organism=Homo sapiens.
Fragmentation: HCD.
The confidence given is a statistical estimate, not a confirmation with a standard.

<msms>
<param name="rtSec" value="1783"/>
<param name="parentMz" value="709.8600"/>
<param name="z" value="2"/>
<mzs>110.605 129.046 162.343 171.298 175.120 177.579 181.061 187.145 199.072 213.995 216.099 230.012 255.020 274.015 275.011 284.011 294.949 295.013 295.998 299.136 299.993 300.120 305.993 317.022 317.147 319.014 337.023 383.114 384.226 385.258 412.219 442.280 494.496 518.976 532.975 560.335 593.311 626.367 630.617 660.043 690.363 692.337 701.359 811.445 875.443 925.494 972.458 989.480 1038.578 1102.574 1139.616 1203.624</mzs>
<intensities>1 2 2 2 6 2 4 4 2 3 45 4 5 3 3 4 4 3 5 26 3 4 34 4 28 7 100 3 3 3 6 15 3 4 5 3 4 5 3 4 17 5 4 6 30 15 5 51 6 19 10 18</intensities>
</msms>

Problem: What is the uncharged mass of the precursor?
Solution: That works out to 1417.705 Da: (m/z − 1.00728) × 2.

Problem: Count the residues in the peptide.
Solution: The peptide is 13 residues long.

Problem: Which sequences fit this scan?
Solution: SQTLNGQTM(ox)GPLR 99%

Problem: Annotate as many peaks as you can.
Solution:
175.120,y1
199.072,b2-17
216.099,b2
299.136,b3-18
300.120,b3-17
317.147,b3
385.258,y3
412.219,b4-18
442.280,y4
593.311,y11-18^2
626.367,y6-64
690.363,y6
811.445,y8-64
875.443,y8
925.494,y9-64
972.458,y9-17
989.480,y9
1038.578,y10-64
1102.574,y10
1139.616,y11-64
1203.624,y11